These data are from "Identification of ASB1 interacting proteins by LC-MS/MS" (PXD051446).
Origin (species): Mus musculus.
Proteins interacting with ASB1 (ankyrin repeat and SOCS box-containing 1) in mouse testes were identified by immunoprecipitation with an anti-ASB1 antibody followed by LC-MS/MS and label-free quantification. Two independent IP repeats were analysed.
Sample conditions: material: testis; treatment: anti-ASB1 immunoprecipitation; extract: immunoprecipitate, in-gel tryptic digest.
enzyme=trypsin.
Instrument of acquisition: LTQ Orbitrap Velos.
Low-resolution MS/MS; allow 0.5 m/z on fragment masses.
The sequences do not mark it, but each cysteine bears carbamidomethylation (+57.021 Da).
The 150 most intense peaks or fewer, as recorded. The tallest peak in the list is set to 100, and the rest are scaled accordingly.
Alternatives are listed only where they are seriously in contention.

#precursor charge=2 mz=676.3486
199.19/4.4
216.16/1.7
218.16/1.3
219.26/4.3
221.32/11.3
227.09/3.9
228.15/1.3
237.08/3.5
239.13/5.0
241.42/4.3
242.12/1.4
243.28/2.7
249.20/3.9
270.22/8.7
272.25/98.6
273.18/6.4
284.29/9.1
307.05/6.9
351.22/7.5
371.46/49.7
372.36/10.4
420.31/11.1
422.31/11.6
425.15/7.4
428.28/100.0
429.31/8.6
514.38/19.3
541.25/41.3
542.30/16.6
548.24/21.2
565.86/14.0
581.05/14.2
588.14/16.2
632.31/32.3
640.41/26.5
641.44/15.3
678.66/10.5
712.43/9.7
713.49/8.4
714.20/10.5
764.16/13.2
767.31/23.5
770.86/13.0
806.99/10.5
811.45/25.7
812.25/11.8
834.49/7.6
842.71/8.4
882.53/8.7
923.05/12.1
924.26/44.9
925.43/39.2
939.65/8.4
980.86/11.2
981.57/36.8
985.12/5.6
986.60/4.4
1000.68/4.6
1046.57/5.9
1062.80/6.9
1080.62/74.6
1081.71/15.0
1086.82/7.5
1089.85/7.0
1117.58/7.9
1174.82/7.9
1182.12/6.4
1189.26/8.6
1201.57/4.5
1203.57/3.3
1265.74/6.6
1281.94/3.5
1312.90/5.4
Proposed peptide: (+42.01)-VDYYEVLGVPR
Confidence: 99%
Lower-ranked matches: nothing close
PTMs: acetylation on the N-terminus
Bond coverage: 7 of 10
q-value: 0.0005
From protein: DnaJ homolog subfamily B member 3 (Dnajb3, O35723)
Location: 2-12
Explained peaks: [(239.13, "b2-H2O"), (272.25, "y2"), (371.46, "y3"), (372.36, "y3 M+1"), (420.31, "b3"), (428.28, "y4"), (429.31, "y4 M+1"), (541.25, "y5"), (542.30, "y5 M+1"), (548.24, "y9++"), (640.41, "y6"), (712.43, "b5"), (811.45, "b6"), (812.25, "b6 M+1"), (924.26, "b7"), (981.57, "b8"), (1080.62, "b9"), (1081.71, "b9 M+1")]